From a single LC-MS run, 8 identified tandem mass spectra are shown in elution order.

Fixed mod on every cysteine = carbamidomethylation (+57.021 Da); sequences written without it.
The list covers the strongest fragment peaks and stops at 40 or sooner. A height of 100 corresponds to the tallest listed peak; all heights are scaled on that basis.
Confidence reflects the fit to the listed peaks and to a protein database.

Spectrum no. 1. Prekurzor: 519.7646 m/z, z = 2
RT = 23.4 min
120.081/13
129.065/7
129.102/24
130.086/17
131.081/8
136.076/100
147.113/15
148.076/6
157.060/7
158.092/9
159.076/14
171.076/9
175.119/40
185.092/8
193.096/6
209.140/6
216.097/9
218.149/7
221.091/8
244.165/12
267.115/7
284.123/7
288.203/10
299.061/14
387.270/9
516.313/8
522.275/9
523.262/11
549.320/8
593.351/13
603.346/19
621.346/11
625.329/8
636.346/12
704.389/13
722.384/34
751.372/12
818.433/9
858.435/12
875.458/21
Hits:
1. YGNTSEVIR | confident
Chemical formula: C44H71N13O16
Mass error: +0.5 ppm
Share of listed intensity explained: 48%
Assignments: 136.076 imm. Y, 158.092 y_1-NH3, 175.119 y_1, 193.096 a_2, 216.097 internal NT, 221.091 b_2, 288.203 y_2, 387.270 y_3, 516.313 y_4, 603.346 y_5, 704.389 y_6, 818.433 y_7, 858.435 y_8-NH3, 875.458 y_8

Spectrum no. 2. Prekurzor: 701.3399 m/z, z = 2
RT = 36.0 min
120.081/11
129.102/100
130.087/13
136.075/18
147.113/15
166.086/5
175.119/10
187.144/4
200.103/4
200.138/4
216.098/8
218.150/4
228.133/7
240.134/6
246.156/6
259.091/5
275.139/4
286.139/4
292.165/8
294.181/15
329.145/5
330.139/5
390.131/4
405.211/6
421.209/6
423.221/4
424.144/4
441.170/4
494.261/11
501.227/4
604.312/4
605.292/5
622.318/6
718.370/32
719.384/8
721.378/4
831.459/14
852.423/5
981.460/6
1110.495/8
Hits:
1. YKEEMVQAEFK | confident
Chemical formula: C63H96N14O20S
Mass error: +0.5 ppm
Share of listed intensity explained: 65%
Assignments: 120.081 imm. F, 129.102 y_1-H2O, 130.087 y_1-NH3, 136.075 imm. Y, 147.113 y_1, 275.139 b_2-NH3, 292.165 b_2, 294.181 y_2, 329.145 internal QAE, 390.131 internal EEM, 405.211 y_3-H2O, 421.209 b_3, 423.221 y_3, 494.261 y_4, 604.312 y_5-H2O, 605.292 y_5-NH3, 622.318 y_5, 721.378 y_6, 852.423 y_7, 981.460 y_8, 1110.495 y_9

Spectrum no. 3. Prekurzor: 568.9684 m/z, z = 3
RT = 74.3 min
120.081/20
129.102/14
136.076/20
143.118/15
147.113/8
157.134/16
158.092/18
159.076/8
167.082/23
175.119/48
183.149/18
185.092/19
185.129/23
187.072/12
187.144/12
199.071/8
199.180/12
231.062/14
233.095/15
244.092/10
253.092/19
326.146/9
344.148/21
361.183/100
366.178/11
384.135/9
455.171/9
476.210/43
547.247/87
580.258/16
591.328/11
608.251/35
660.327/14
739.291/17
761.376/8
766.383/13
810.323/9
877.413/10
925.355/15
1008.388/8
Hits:
1. DDLALIAVQGPHAQEK | fairly confident
Chemical formula: C74H121N21O25
Mass error: -0.5 ppm
Share of listed intensity explained: 10%
Assignments: 129.102 y_1-H2O, 147.113 y_1, 231.062 b_2, 344.148 b_3, 766.383 y_7, 877.413 y_8-NH3
Probably mixed in: EMLDHMADTLADGER (3+), giving 175.119 y_1, 361.183 y_3, 476.210 y_4, 547.247 y_5, 660.327 y_6, 761.376 y_7

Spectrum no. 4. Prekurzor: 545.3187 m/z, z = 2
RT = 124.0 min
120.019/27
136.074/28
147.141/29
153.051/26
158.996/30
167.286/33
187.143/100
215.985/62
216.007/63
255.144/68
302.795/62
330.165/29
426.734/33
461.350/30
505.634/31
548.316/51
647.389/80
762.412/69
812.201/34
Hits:
1. ITLDVYLPR | fairly confident
Chemical formula: C51H84N12O14
Mass error: -0.1 ppm
Share of listed intensity explained: 48%
Assignments: 136.074 imm. Y, 187.143 a_2, 255.144 y_2-NH3, 330.165 internal TLD, 548.316 y_4, 647.389 y_5, 762.412 y_6

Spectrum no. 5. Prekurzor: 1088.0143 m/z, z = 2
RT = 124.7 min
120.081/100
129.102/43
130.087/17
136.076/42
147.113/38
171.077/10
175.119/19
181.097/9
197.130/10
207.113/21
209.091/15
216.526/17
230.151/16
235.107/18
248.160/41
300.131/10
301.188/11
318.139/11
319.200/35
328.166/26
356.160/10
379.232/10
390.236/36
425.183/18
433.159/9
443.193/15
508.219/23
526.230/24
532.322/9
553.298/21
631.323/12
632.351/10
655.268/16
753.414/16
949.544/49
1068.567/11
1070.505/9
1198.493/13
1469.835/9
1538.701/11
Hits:
1. (pyro)-QPFSTEDSVDHPVSLYAATK | confident
Chemical formula: C97H143N23O34
Mass error: -1.3 ppm
Share of listed intensity explained: 78%
Assignments: 120.081 imm. F, 129.102 y_1-H2O, 130.087 y_1-NH3, 136.076 imm. Y, 147.113 y_1, 181.097 a_2, 197.130 internal PV, 207.113 internal FS-CO, 209.091 b_2, 230.151 y_2-H2O, 235.107 internal FS, 248.160 y_2, 301.188 y_3-H2O, 319.200 y_3, 328.166 a_3, 356.160 b_3, 390.236 y_4, 425.183 b_4-H2O, 433.159 internal STED, 443.193 b_4, 526.230 b_5-H2O, 553.298 y_5, 655.268 b_6-H2O, 753.414 y_7, 949.544 y_9

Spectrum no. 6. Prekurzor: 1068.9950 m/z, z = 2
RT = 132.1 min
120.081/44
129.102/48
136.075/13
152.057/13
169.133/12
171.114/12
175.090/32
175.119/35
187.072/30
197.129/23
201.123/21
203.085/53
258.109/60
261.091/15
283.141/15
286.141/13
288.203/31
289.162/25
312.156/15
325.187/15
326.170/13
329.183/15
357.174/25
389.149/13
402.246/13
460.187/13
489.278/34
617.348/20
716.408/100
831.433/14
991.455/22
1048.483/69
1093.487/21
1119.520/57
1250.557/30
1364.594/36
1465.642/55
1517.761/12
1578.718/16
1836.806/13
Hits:
1. MAVGEALTNMAGCDVQSLNR | confident
Chemical formula: C85H145N27O31S3
Mass error: -0.3 ppm
Share of listed intensity explained: 69%
Assignments: 171.114 internal AV, 175.090 a_2, 175.119 y_1, 187.072 internal GE, 201.123 internal SL, 203.085 b_2, 258.109 internal GEA, 286.141 internal VGE, 289.162 y_2, 329.183 internal LTN, 357.174 internal AVGE, 402.246 y_3, 489.278 y_4, 716.408 y_6, 831.433 y_7, 991.455 y_8, 1048.483 y_9, 1119.520 y_10, 1250.557 y_11, 1364.594 y_12, 1465.642 y_13, 1578.718 y_14

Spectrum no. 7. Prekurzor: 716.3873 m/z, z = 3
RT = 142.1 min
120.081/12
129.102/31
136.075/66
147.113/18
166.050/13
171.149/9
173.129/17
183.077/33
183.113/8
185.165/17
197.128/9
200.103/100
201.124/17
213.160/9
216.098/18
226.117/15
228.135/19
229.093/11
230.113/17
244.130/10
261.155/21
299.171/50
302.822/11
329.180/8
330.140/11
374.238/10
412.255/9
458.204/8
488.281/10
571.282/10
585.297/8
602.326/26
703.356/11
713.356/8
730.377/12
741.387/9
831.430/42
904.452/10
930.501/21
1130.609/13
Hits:
1. AQVINTNYLSLVTQNNLNK | confident
Chemical formula: C93H155N27O31
Mass error: +0.9 ppm
Share of listed intensity explained: 87%
Assignments: 129.102 y_1-H2O, 136.075 imm. Y, 147.113 y_1, 173.129 internal LS-CO, 183.077 b_2-NH3, 183.113 internal LS-H2O, 185.165 internal VI-CO, 200.103 b_2, 201.124 internal LS, 213.160 internal VI, 216.098 internal NT, 228.135 internal QV, 229.093 internal NN, 230.113 internal TQ, 244.130 y_2-NH3, 261.155 y_2, 299.171 b_3, 329.180 internal INT, 330.140 internal NTN, 374.238 y_3, 412.255 b_4, 488.281 y_4, 585.297 y_5-NH3, 602.326 y_5, 713.356 y_6-NH3, 730.377 y_6, 741.387 b_7, 831.430 y_7, 904.452 b_8, 930.501 y_8, 1130.609 y_10

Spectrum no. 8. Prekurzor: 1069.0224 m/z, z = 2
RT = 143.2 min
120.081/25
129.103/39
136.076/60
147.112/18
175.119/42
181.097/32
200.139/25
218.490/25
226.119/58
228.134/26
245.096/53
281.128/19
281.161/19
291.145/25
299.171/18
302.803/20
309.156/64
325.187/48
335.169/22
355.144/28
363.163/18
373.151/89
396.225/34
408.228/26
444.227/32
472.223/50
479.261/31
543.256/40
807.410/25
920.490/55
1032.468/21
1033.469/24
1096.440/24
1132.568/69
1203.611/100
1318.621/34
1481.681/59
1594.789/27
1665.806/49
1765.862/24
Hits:
1. M(ox)PQVAIYDAPDINAFATGAR | confident
Chemical formula: C94H145N25O30S
Mass error: -0.3 ppm
Share of listed intensity explained: 78%
Assignments: 120.081 imm. F, 136.076 imm. Y, 175.119 y_1, 181.097 b_2-CH4SO, 200.139 internal QV-CO, 226.119 internal PQ, 228.134 internal QV, 245.096 b_2, 299.171 internal QVA, 309.156 b_3-CH4SO, 325.187 internal PQV, 355.144 b_3-H2O, 373.151 b_3, 396.225 internal PQVA, 444.227 a_4, 472.223 b_4, 479.261 b_5-CH4SO, 543.256 b_5, 807.410 y_8, 920.490 y_9, 1132.568 y_11, 1203.611 y_12, 1318.621 y_13, 1481.681 y_14, 1594.789 y_15, 1665.806 y_16

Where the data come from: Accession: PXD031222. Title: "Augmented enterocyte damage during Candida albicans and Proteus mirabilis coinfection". Species in the dataset: Candida albicans and Proteus mirabilis HI4320. Experimental condition: strain: HI4320; medium: KBM cell culture medium; treatment: none (unconditioned medium); time: 5 h. The protease here was trypsin. Spectra were acquired on Q Exactive HF.